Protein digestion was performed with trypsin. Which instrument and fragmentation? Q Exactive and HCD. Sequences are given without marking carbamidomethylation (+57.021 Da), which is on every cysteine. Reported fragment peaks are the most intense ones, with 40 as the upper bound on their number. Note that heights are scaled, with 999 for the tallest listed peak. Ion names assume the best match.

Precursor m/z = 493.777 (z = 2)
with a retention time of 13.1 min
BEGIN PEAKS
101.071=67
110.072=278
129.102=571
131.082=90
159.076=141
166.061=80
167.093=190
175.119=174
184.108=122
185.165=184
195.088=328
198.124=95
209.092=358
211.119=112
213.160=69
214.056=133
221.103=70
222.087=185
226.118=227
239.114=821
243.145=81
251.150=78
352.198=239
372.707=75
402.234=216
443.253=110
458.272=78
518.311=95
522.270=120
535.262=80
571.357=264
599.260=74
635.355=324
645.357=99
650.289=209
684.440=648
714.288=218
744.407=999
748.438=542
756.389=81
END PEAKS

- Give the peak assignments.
  110.072 -> imm. H, 175.119 -> y1, 211.119 -> a2, 221.103 -> b2-H2O, 239.114 -> b2, 352.198 -> b3, 443.253 -> y7++, 458.272 -> y4-CH4SO, 522.270 -> y4, 571.357 -> y5-CH4SO, 635.355 -> y5, 684.440 -> y6-CH4SO, 748.438 -> y6

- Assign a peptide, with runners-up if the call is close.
  THLITM[Oxidation]VR
Reliability: 99%
Runners-up: none found

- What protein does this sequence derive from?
  Large ribosomal subunit protein uL29 (rpmC, Q5ZYN5), residues 41 to 48.

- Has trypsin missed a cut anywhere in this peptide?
  None.

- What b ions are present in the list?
  b2 and b3.